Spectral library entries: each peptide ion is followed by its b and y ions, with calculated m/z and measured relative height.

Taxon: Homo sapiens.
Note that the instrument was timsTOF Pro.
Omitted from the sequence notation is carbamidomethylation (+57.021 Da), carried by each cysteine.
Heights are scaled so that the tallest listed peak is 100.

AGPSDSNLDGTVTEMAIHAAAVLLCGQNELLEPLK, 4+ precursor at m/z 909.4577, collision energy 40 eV
650.83 <100> y11^2
969.95 <82> b20^2
357.25 <80> y3
1055.00 <74> b22^2
712.46 <64> y6
599.38 <63> y5
857.36 <48> b9
934.43 <47> b19^2
841.50 <43> y7
742.34 <36> b8
1140.63 <36> y10
1083.60 <32> y9
1168.08 <31> b24^2
955.55 <21> y8

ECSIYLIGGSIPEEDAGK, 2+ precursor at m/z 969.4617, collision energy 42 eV
745.34 <100> y7
377.11 <83> b3
936.45 <66> b8
519.24 <58> y5
1172.58 <54> y12
648.28 <52> y6
390.20 <49> y4
1448.73 <48> y14
945.45 <46> y9
879.43 <43> b7
490.20 <38> b4
1285.66 <38> y13
1002.47 <36> y10
766.34 <34> b6
653.26 <30> b5
1059.50 <27> y11
858.42 <24> y8

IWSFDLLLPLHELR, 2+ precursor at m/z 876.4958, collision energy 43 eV
1103.69 <100> y9
877.53 <90> y7
649.30 <69> b5
990.61 <59> y8
1218.72 <50> y10
387.20 <45> b3
300.17 <41> b2
554.30 <40> y4
988.55 <40> b8
417.25 <38> y3
764.44 <38> y6
762.38 <38> b6
875.47 <27> b7
1452.82 <23> y12
1335.75 <14> b11
1365.79 <10> y11

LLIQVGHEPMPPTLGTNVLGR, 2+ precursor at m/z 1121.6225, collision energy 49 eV
624.41 <100> b6
1118.60 <92> b10
890.51 <64> b8
1352.74 <63> y13
1481.78 <42> y14
761.47 <33> b7
1124.64 <20> y11
1312.71 <8> b12

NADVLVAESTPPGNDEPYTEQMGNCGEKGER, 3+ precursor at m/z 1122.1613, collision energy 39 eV
1182.99 <100> y21^2
612.34 <75> b6
1377.07 <75> y25^2
748.32 <74> y13^2
503.72 <59> y9^2
878.37 <58> y15^2
1483.15 <55> y27^2
812.41 <53> b8
683.37 <44> b7
1006.44 <42> y9
1277.03 <39> y23^2
899.45 <39> b9
513.27 <37> b5
697.79 <34> y12^2
1233.52 <32> y22^2
400.18 <30> b4
949.42 <29> y8
1426.61 <27> y26^2
1341.56 <22> y24^2
1595.68 <18> b30^2
1000.49 <15> b10